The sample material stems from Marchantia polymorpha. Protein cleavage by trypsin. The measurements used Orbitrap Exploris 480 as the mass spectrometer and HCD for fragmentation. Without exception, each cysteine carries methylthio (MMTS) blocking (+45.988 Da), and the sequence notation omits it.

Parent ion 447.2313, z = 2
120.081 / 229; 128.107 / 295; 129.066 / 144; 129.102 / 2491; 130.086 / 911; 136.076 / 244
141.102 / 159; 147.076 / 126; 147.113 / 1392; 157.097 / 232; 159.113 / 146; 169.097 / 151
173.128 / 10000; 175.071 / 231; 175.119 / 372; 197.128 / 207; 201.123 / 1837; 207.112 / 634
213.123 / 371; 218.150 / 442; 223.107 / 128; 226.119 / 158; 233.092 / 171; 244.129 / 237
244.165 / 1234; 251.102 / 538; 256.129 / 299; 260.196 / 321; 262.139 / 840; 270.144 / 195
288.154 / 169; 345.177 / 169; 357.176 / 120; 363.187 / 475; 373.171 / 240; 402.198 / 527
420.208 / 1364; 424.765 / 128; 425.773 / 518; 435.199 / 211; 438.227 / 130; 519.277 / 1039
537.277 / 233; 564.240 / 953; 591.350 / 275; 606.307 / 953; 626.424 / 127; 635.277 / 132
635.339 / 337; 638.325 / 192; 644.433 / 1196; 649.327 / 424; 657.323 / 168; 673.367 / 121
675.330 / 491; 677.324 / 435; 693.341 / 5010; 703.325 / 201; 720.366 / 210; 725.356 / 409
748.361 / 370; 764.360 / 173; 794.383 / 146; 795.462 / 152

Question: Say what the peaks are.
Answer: 173.128 [a2] | 693.341 [y7] | 129.102 [y1-H2O] | 201.123 [b2] | 147.113 [y1] | 420.208 [y4] | 519.277 [y5] | 606.307 [y6] | 130.086 [y1-NH3] | 262.139 [y2] | 402.198 [y4-H2O] | 675.330 [y7-H2O] | 363.187 [y3] | 373.171 [internal-VGTD] | 244.129 [y2-H2O] | 157.097 [internal-VG] | 175.071 [internal-SS] | 270.144 [b3-H2O] | 288.154 [b3] | 345.177 [y3-H2O] | 438.227 [precursor-H2O^2] | 147.076 [internal-SS-CO] | 357.176 [b4-H2O]

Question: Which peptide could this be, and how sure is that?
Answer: SLSSVGTDK (very high, 99%)

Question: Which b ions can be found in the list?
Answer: b2 and b3.